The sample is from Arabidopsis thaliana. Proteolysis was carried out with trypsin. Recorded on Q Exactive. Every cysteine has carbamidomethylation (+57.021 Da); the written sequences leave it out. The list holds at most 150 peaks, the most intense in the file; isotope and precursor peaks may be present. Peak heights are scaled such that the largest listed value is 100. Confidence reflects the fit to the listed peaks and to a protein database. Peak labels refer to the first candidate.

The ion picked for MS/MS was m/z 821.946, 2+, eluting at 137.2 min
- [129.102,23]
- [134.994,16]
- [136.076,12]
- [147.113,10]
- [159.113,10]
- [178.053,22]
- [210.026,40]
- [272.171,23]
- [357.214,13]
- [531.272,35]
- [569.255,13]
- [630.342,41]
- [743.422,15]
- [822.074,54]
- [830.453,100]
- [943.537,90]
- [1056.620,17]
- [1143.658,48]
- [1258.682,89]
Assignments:
272.171	y2
531.272	y4
630.342	y5
743.422	y6
830.453	y7
943.537	y8
1056.620	y9
1143.658	y10
1258.682	y11
569.255	b6-H2O
Top hit: LDGVDSLLSIVQMPR
Certainty: 0.99
Modifications: none
Elemental formula: C71H123N19O23S
Calculated mass: 1641.8760 Da
Cleavages seen: 9 of 14
Stretches of unproven order: L1-V4, Q12-M13, P14-R15